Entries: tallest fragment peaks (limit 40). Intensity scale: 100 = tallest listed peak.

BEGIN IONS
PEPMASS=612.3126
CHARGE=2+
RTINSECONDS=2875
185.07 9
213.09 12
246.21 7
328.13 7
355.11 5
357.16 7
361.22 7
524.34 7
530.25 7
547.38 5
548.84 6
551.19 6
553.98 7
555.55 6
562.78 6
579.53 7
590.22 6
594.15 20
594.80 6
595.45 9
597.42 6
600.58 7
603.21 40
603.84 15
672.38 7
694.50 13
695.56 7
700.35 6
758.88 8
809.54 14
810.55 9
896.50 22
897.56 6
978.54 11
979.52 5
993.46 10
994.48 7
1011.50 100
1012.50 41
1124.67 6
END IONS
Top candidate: VLDSN[Deamidated]GLYDVK
Confidence in the match: 99%
Mods: deamidation on N5 | Intensity explained: 73% | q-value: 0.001 | Precursor neutral mass: 1222.611 Da | Residues the ladder does not order: G6-L7, V10-K11
Assignments:
ion	m/z
y9	1011.50
y9+i	1012.50
prec-H2O²⁺	603.21
y8	896.50
y7	809.54
y6	694.50
b2	213.09
b9	978.54
y9-H2O	993.46
a2	185.07
y7+i	810.55
y6+i	695.56
b3	328.13
y4	524.34
a7	672.38
y3	361.22
b5	530.25
y2	246.21
y10	1124.67
b7	700.35
y8+i	897.56
y10²⁺	562.78
b9+i	979.52

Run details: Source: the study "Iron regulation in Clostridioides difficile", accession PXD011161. The sample was taken from Clostridioides difficile 050-P50-2011. Sample conditions: material: cells (cytoplasmic proteome); genotype: wild type; treatment: low iron; dose: 0.2 µM iron; time: exponential growth phase; medium: Clostridium difficile minimal medium (CDMM). Proteolysis was carried out with trypsin. Run on LTQ Orbitrap Elite, fragmented with CID. Expect fragment mass errors of up to 0.5 m/z.